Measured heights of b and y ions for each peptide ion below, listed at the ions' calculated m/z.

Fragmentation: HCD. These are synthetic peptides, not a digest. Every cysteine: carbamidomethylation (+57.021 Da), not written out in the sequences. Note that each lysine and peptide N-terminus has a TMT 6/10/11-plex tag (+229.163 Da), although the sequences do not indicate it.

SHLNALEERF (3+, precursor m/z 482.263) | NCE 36
166.086 4 y1
227.634 13 b2^2+
284.176 6 b3^2+
317.202 20 b1
322.187 8 y2
341.198 34 b4^2+
376.716 11 b5^2+
451.230 19 y3
454.261 100 b2
567.345 9 b3
580.273 28 y4
681.388 5 b4
693.357 20 y5
752.425 2 b5
764.394 23 y6
878.437 25 y7
991.521 2 y8

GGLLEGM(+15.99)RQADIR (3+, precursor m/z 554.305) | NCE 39
175.119 16 y1
287.192 1 b1
288.203 100 y2
344.213 2 b2
457.297 9 b3
474.267 1 y4
570.381 8 b4
602.326 2 y5
687.356 8 b11^2+
687.862 4 y12^2+
699.424 6 b5
756.445 2 b6

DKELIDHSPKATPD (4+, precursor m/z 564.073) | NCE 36
231.098 32 y2
332.145 2 y3
345.197 3 b1
351.731 2 b2^2+
416.252 6 b3^2+
429.250 1 y6^2+
437.255 20 b7^3+
466.266 21 b8^3+
472.794 11 b4^2+
498.617 3 b9^3+
529.337 8 b5^2+
586.850 100 b6^2+
617.703 6 b10^3+
641.382 15 b11^3+
655.379 14 b7^2+
675.065 8 b12^3+
698.895 9 b8^2+
857.493 10 y6
944.525 3 y7